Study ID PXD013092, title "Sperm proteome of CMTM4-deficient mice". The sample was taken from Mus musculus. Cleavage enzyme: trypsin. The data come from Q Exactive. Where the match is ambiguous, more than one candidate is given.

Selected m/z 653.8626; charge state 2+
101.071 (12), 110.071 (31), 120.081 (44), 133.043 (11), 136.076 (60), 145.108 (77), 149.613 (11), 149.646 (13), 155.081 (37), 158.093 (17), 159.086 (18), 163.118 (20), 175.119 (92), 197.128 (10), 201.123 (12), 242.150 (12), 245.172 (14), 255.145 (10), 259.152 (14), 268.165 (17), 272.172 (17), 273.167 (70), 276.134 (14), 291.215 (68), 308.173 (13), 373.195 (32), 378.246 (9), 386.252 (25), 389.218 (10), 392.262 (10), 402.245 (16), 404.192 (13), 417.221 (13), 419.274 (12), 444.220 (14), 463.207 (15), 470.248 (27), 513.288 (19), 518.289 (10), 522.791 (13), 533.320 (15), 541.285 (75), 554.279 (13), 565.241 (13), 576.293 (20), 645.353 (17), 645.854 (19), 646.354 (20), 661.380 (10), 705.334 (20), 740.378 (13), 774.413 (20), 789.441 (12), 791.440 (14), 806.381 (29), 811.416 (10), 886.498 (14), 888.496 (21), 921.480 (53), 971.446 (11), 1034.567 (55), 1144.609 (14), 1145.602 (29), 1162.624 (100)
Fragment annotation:
175.119,y1+
518.289,y4+
646.354,y5+
774.413,y6+
921.480,y7+
1034.567,y8+
273.167,b1+
386.252,b2+
533.320,b3+
661.380,b4+
789.441,b5+
158.093,y1-NH3+
245.172,a1+
645.353,p-NH3++
389.218,internal IFQ
404.192,internal FQQ
101.071,Imm-Q
120.081,Imm-F
145.108,intact tag
645.854,p-NH3++ isotope
Best match: [iTRAQ4plex]-QIFQQLTER, probability 99%
Modifications: an iTRAQ 4-plex tag on the N-terminus
Precursor mass error: -4.3 ppm
Matched intensity: 38%
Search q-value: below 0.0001